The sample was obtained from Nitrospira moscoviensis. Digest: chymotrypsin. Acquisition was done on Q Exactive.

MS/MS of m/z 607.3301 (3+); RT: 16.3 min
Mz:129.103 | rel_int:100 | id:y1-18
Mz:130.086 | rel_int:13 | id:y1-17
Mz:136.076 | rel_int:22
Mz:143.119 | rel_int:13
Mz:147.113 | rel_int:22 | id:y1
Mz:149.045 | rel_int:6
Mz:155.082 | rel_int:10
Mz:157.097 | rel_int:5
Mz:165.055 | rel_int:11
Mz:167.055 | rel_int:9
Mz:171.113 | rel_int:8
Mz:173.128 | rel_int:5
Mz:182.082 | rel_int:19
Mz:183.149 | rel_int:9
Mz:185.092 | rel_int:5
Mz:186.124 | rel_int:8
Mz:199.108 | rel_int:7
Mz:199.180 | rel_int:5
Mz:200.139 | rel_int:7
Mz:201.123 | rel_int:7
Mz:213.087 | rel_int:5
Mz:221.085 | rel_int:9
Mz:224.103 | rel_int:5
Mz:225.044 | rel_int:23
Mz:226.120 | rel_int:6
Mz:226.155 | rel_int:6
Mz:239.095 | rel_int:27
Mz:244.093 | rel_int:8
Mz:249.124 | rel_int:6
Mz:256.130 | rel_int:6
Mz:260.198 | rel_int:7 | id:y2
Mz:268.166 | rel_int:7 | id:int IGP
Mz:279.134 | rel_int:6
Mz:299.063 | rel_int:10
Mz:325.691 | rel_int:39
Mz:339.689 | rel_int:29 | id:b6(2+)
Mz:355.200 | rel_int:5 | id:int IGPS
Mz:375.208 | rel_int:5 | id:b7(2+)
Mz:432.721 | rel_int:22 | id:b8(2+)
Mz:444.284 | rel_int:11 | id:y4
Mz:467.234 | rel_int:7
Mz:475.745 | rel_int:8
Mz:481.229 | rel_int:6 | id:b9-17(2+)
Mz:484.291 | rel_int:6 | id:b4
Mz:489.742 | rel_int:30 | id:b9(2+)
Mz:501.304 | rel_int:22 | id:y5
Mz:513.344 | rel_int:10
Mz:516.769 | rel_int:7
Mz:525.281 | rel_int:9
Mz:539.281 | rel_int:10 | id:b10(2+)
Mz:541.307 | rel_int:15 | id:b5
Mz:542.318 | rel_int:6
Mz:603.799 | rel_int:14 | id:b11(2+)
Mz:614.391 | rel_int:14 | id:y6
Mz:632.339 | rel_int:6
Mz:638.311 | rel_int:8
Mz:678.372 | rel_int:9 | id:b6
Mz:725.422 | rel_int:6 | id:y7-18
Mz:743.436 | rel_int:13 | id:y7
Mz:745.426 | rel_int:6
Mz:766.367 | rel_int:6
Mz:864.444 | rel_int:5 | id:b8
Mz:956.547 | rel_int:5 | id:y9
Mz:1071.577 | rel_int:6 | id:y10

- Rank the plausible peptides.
  VRVEGHADNVEIGPSLK
Confidence in the match: confident, 99%
Other candidates: nothing close

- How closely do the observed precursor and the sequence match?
  The deviation from the calculated m/z of 607.3269 is +5.3 ppm.

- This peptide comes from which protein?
  OmpA-like domain-containing protein (NITMOv2_0169, A0A0K2G6X2), residues 346 to 362.

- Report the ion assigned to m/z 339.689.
  The peak at m/z 339.689 belongs to b6(2+), i.e. the first 6 residues (VRVEGH), charge 2+.

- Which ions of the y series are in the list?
  y1, y2, y4, y5, y6, y7, y9 and y10.